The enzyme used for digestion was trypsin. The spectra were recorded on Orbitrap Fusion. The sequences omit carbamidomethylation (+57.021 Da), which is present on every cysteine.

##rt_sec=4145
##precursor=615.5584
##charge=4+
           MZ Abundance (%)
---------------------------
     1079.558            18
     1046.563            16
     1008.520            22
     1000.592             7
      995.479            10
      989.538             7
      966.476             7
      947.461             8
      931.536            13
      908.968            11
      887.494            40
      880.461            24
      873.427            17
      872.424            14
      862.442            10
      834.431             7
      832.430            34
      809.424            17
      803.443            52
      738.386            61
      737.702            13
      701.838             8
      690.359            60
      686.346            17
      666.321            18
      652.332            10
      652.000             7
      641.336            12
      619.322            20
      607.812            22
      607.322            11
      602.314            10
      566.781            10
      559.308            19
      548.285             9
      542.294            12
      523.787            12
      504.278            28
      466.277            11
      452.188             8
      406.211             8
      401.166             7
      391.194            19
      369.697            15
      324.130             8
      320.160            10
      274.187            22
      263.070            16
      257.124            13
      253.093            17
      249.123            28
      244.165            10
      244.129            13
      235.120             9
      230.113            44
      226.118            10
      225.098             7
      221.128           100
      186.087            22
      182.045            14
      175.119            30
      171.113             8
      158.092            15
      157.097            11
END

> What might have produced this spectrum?
TFAADHGLTTIDHAQAAPHLSER
How sure: 99%

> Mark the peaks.
mz,ion
158.092,y1-NH3
171.113,int(GL)
175.119,y1
221.128,a2
225.098,int(DH-CO)
235.120,int(PH)
244.129,y4-NH3++
249.123,b2
253.093,int(DH)
320.160,b3
324.130,int(ADH)
369.697,y6++
391.194,b4
406.211,y11+++
452.188,int(DHAQ)
504.278,y4
641.336,y5
652.000,y18+++
652.332,y18+++ M+1
666.321,y12++
737.702,y21+++
738.386,y6
809.424,y7
880.461,y8
908.968,y17++
1008.520,y9
1079.558,y10
Apparently also in the isolation window: NADKLAAMIER (2+), giving b2 186.087, b5 542.294, y4 548.285, y5 619.322, y6 690.359, y7 803.443, y8 931.536, y9 1046.563